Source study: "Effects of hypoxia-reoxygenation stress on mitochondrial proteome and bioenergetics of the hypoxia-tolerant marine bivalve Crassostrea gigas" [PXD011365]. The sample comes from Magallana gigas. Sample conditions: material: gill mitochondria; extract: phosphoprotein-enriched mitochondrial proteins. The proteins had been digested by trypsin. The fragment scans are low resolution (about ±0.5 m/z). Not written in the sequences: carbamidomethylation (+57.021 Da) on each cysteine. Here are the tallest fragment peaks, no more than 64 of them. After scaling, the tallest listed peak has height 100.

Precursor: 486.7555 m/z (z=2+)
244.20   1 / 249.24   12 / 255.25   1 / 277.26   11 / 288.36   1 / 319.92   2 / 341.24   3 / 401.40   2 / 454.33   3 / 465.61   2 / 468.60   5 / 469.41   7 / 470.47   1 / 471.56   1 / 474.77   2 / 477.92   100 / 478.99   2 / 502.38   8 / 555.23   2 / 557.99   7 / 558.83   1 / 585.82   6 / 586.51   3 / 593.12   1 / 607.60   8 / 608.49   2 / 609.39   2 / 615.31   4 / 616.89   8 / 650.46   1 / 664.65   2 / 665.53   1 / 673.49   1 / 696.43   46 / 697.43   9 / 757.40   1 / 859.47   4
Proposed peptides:
1) IYSTDVFK	0.95
Mods: none | Molecular formula: C46H69N9O14 | Explained intensity: 66% | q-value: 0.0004 | Neutral mass: 971.496 Da | Stretches of unproven order: S3-K8
Annotation: a2+ 249.24, b2+ 277.26, p-H2O++ 477.92, y6+ 696.43, y6+ isotope 697.43, y7+ 859.47